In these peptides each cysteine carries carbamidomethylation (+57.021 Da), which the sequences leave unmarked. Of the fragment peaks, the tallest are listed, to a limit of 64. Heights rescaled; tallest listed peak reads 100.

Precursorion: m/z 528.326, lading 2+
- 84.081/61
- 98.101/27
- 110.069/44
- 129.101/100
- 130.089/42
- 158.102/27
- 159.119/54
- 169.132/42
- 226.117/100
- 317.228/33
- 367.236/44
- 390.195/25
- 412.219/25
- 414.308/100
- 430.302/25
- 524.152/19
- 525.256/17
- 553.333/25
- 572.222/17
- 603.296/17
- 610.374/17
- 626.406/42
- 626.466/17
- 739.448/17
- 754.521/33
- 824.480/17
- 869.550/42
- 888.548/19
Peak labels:
imm. K-NH3: 84.081
y1-H2O: 129.101
b4-H2O: 412.219
y4: 430.302
b7: 739.448
y7: 754.521
y8: 869.550
Proposed sequence: SVDKPVIGLK
Confidence: very likely
Modified residues: none; Molecular formula: C48H86N12O14; Calculated monoisotopic mass: 1054.6386 Da; Explained intensity: 29%; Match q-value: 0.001; Residues the ladder does not order: S1-V2, K4-V6, G8-K10

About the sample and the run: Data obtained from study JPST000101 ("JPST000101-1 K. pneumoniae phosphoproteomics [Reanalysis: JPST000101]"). The biological material was derived from Klebsiella pneumoniae. Protease used: trypsin. What were the spectra measured on? TripleTOF 5600.